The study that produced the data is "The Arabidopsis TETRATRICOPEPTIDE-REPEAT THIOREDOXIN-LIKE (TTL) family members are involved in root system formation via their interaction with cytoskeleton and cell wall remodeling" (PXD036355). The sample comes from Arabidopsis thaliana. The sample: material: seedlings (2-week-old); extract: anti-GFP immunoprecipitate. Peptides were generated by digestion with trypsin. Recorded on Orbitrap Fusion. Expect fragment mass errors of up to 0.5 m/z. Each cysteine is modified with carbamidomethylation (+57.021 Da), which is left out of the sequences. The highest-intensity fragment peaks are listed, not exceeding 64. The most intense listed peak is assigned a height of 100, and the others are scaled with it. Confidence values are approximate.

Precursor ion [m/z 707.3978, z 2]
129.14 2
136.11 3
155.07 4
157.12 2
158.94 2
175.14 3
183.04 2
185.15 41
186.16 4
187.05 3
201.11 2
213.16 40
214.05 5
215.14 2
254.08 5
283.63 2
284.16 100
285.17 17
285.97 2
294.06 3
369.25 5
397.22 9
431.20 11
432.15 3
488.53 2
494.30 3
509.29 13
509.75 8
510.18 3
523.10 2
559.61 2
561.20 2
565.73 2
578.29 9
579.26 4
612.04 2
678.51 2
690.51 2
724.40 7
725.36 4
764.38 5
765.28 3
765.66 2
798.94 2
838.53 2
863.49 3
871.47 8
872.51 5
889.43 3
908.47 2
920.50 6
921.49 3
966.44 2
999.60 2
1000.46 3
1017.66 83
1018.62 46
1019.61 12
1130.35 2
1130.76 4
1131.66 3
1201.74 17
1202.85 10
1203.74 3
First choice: (+26.02)-SVALPGVSVFHFK [leaning, 75%]
Ions assigned:
b3	284.16
y9	1017.66
y9 M+1	1018.62
a2	185.15
b2	213.16
y11	1201.74
y9²⁺	509.29
y3	431.20
y11 M+1	1202.85
y4	578.29
b4	397.22
y8	920.50
a4	369.25
y6	764.38
y4 M+1	579.26
y10	1130.76
y2	294.06
y8 M+1	921.49
y3 M+1	432.15
b5	494.30
y10 M+1	1131.66
y9-NH3	1000.46
y7	863.49
y6 M+1	765.28
y1-H2O	129.14
y9-H2O	999.60